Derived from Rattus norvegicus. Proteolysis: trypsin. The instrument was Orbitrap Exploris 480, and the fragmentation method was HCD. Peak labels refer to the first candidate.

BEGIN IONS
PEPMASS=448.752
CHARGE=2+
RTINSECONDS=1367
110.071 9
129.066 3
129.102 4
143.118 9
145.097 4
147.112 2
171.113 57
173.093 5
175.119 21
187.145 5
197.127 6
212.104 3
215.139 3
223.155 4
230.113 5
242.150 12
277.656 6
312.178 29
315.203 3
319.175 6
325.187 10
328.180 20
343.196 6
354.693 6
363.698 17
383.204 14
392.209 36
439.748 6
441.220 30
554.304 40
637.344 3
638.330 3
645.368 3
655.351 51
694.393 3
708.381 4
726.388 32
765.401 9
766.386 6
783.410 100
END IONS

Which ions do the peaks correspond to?
y7 783.410
b2 171.113
y5 655.351
y4 554.304
y7++ 392.209
y6 726.388
y3 441.220
y2 312.178
y1 175.119
y5++ 328.180
y6++ 363.698
y7-H2O++ 383.204
b3 242.150
b4-H2O 325.187
y7-H2O 765.401
imm H 110.071
a2 143.118
b4 343.196
y7-NH3 766.386
p-H2O++ 439.748
y6-H2O++ 354.693
y4++ 277.656
int TL-H2O 197.127
y5-H2O++ 319.175
int AT 173.093
int GAT 230.113
int TL-CO 187.145
int AT-CO 145.097
y6-H2O 708.381
int GAT-H2O 212.104
int GA 129.066
int TL 215.139
y5-NH3 638.330
a4 315.203
y5-H2O 637.344

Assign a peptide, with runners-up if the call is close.
LGATLEHR [99%]

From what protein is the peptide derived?
Thiamine-triphosphatase (Thtpa, Q8CGV7), residues 25 to 32.

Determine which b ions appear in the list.
b2, b3 and b4.

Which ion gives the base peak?
m/z 783.410, ion y7, the last 7 residues (GATLEHR), charge 1+.